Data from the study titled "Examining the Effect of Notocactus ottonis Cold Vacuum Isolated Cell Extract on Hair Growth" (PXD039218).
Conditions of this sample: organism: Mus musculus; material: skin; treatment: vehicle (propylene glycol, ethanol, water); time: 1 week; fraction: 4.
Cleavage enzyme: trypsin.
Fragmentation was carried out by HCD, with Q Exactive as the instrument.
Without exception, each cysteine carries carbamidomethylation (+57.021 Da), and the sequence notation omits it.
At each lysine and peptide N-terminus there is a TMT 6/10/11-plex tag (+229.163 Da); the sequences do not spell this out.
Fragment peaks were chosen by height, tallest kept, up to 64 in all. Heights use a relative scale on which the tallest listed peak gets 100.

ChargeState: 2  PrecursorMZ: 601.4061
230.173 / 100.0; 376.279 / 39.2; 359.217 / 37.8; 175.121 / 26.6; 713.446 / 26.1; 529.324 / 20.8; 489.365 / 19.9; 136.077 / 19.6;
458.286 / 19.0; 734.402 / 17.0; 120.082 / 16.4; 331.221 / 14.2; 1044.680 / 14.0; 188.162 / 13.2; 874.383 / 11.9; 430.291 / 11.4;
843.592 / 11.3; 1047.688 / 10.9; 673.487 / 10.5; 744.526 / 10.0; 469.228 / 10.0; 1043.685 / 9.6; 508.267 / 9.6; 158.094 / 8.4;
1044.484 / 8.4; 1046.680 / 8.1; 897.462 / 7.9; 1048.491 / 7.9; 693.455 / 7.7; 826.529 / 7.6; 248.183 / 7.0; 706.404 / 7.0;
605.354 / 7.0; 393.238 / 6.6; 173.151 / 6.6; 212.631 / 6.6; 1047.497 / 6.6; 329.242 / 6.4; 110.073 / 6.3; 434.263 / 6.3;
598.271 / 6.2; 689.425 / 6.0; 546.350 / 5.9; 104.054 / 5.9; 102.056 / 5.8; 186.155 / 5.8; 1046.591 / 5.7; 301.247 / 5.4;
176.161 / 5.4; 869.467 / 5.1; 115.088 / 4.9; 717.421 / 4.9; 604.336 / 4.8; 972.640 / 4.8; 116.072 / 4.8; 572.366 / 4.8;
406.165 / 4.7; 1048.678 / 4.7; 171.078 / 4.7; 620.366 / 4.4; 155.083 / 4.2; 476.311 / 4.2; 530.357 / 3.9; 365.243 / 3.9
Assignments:
m/z 376.279: y1
m/z 489.365: y2
m/z 673.487: y4
m/z 744.526: y5
m/z 843.592: y6
m/z 359.217: b1
m/z 458.286: b2
m/z 529.324: b3
m/z 713.446: b5
m/z 826.529: b6
m/z 331.221: a1
m/z 430.291: a2
m/z 102.056: immonium E
m/z 230.173: intact tag
Proposed sequence: EVAALLK
Certainty: 95%
Modifications: only the fixed ones
Chemical formula: C50[13C]8H102N10[15N]2O14
Theoretical neutral mass: 1200.7848 Da
Mass error: +10.7 ppm
Intensity explained: 46%
Backbone bonds with an ion: 5 of 6
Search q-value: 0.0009
Observed mass: 1200.798 Da
Order not shown by the fragments: A4-L5
Further peaks fit a co-eluting peptide: VFEEYMR (2+), giving y1 175.121, y3 469.228, b2 476.311, y4 598.271, b3 605.354, b4 734.402, y6 874.383, b5 897.462